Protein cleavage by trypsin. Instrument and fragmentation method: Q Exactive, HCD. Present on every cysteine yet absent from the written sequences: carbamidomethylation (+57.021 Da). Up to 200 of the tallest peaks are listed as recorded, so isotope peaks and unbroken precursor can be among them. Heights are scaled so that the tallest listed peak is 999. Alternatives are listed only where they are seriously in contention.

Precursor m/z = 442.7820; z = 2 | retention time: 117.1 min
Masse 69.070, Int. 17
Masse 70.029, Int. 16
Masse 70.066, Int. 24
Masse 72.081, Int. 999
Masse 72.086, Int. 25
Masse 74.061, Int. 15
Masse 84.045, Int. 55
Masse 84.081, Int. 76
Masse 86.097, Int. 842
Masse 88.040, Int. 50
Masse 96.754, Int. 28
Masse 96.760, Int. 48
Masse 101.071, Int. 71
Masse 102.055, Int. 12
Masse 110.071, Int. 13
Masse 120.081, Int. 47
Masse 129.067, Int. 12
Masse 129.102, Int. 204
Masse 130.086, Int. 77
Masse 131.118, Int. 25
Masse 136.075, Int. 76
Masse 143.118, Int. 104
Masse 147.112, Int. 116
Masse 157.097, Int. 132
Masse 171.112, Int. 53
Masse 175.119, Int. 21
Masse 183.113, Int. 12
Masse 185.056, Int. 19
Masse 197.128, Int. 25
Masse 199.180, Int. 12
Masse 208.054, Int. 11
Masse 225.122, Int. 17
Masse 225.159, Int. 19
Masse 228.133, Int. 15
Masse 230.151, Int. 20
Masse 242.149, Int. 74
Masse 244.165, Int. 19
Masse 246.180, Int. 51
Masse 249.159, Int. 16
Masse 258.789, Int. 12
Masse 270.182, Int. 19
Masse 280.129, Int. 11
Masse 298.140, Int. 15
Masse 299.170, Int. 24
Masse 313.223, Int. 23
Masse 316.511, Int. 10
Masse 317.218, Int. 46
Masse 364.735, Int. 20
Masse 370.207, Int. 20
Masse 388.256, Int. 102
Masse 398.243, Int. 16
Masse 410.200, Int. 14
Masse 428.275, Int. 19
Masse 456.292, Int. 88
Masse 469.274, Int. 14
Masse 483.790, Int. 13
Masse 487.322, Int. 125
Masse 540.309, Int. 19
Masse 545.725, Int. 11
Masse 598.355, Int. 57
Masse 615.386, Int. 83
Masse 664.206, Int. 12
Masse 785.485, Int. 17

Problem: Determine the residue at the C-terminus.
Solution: K (lysine).

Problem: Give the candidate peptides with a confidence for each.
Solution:
- VGLQVAAVK (very strong)

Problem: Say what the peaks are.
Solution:
147.112: y1 +K
246.180: y2 +V
317.218: y3 +A
388.256: y4 +A
487.322: y5 +V
244.165: y5(2+)
615.386: y6 +Q
364.735: y7(2+) +L
785.485: y8 +G
157.097: b2 +VG
270.182: b3 +L
398.243: b4 +Q
130.086: y1-17
598.355: y6-17
129.102: a2
143.118: internal GL-28
171.112: internal GL
228.133: internal QV
242.149: internal LQ
299.170: internal GLQ
370.207: internal QVAA
72.081: imm. V
84.045: imm. Q-17
84.081: imm. K-17
86.097: imm. L/I
101.071: imm. Q

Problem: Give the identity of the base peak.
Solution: m/z 72.081: imm. V, the immonium ion of valine.

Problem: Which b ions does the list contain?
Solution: b2, b3 and b4.